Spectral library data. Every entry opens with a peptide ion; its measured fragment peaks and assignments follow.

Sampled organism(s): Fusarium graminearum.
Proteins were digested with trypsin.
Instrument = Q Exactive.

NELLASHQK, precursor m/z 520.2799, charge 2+
72.082 27
84.045 8 E-H2O immonium
84.082 9 K-NH3 immonium
86.097 73 L/I immonium
87.056 17 a1
88.040 15
102.056 31 E immonium
110.072 14 H immonium
129.103 13 y1-H2O
147.113 8 y1
149.044 13
181.062 8
187.072 19
199.072 19
215.086 12
216.099 56 a2
225.099 10 int SH
226.083 31 b2-H2O
240.135 16
244.093 100 b2
257.161 9 y2-H2O
258.145 11 y2-NH3
266.125 9 int HQ
275.172 12 y2
296.137 10 int ASH
299.062 18
340.152 9 b3-NH3
357.178 47 b3
370.688 21
409.221 9 int LASH
412.231 22 y3
452.226 17
499.264 25 y4
570.301 57 y5
624.275 21
643.319 11
683.386 67 y6
740.369 11
753.319 11
796.469 43 y7
Conf.: 0.99

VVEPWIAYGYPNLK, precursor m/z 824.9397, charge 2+
120.081 17
129.102 17 y1-H2O
136.076 64 Y immonium
147.113 13 y1
159.092 22 W immonium
171.150 54 a2
183.113 14
186.087 15
199.145 41 b2
200.140 19
204.135 24
212.103 17 int PN
244.094 14
256.145 30 int PW-CO
272.176 24
275.171 33
284.139 61 int PW
314.136 13
325.187 13 int PNL
333.155 16
395.172 23
397.225 25 int PWI
438.236 49
471.294 100 y4
508.259 14
524.237 14
551.319 14
688.337 15
691.384 37 y6
706.341 19
854.440 49 y7
883.476 29
925.481 87 y8
984.520 18
985.525 30
1038.561 40 y9
1147.579 16
1148.582 20
1224.646 17 y10
1321.715 37 y11
Conf.: 0.99

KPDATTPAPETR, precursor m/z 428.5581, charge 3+
91.055 4
102.056 7 E immonium
110.072 11
119.050 5
129.103 9
136.076 56
141.103 17 int PA-CO
158.093 4 y1-NH3
169.098 10 int PA
175.120 12 y1
185.056 4
199.108 6 int TP
213.088 6 int PD
226.156 4 b2
227.103 6 int PE
231.062 6
251.102 4
251.635 38 y4^2+
259.142 4 y2-NH3
276.167 40 y2
284.126 6 int PDA
284.171 4
289.652 4
335.680 7 y6^2+
359.029 7
367.162 5
385.221 4
405.211 13 y3
485.234 6 y4-NH3
495.257 12 b5-H2O
500.247 7
502.263 100 y4
513.270 12 b5
570.289 11
573.301 12 y5
578.295 5
596.306 30 b6-H2O
600.323 5
614.317 57 b6
670.355 23 y6
Conf.: 0.99

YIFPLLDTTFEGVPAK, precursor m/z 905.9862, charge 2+
129.103 8 y1-H2O
136.076 36 Y immonium
147.113 15 y1
183.149 34 int PL-CO
200.140 6 y2-H2O
210.026 10
211.145 26 int PL
217.135 10 int FP-CO
218.152 7 y2
223.861 5
245.129 13 int FP
249.160 100 a2
277.155 73 b2
315.203 100 y3
324.228 11 int PLL
358.215 7 int IFP
439.256 18 int PLLD
445.812 6
471.294 25 y5
540.302 7 int PLLDT
600.331 6 y6
635.284 6
694.381 21 y13^2+
749.742 6
767.910 10 y14^2+
768.406 10 y14^2+ M+1
777.654 7
788.268 7
848.445 8 y8
949.497 23 y9
974.493 8
1064.527 43 y10
1073.555 20
1177.620 38 y11
1221.644 8
1290.691 21 y12
1387.745 48 y13
1428.784 8
1534.813 8 y14
1663.678 7
Conf.: 0.99